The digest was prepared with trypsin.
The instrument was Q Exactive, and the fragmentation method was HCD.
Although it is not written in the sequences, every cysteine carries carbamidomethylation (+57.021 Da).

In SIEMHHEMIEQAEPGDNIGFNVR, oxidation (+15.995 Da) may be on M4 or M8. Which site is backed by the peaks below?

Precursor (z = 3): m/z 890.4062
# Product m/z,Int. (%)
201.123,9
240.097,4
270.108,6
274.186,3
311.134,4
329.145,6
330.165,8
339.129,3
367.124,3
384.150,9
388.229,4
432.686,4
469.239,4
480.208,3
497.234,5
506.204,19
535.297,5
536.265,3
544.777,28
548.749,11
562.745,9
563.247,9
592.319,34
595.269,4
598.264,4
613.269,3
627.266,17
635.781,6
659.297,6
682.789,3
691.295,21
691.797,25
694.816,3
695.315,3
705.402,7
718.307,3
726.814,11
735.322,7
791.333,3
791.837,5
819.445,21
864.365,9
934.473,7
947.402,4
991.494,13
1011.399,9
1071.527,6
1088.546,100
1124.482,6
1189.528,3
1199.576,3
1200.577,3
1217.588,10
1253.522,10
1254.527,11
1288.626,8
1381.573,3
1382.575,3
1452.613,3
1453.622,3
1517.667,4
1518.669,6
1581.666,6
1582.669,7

Fits M8, not M4: b5 at 598.264, b6 at 735.322 and b7 at 864.365. Site assignment: M8 (SIEMHHEM[Oxidation]IEQAEPGDNIGFNVR).

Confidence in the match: very strong
Interpreted peaks: {"201.12": "b2", "270.11": "internal-PGD", "274.19": "y2", "311.13": "internal-EQA-H2O", "329.15": "internal-EQA", "330.17": "b3", "384.15": "internal-PGDN", "388.23": "y3", "432.69": "b7(2+)", "497.23": "internal-PGDNI", "506.20": "b8(2+)", "535.30": "y4", "536.27": "y10-NH3(2+)", "544.78": "y10(2+)", "562.75": "b9(2+)", "563.25": "b9(2+) isotope", "592.32": "y5", "598.26": "b5", "627.27": "b10(2+)", "691.30": "b11(2+)", "691.80": "b11(2+) isotope", "705.40": "y6", "718.31": "b12-NH3(2+)", "726.81": "b12(2+)", "735.32": "b6", "791.33": "b13(2+)", "791.84": "b13(2+) isotope", "819.45": "y7", "864.37": "b7", "934.47": "y8", "947.40": "b8-CH4SO", "991.49": "y9", "1011.40": "b8", "1071.53": "y10-NH3", "1088.55": "y10", "1124.48": "b9", "1189.53": "b10-CH4SO", "1199.58": "y11-H2O", "1200.58": "y11-H2O isotope", "1217.59": "y11", "1253.52": "b10", "1254.53": "b10 isotope", "1288.63": "y12", "1381.57": "b11", "1382.58": "b11 isotope", "1452.61": "b12", "1453.62": "b12 isotope", "1517.67": "b13-CH4SO", "1518.67": "b13-CH4SO isotope", "1581.67": "b13", "1582.67": "b13 isotope"}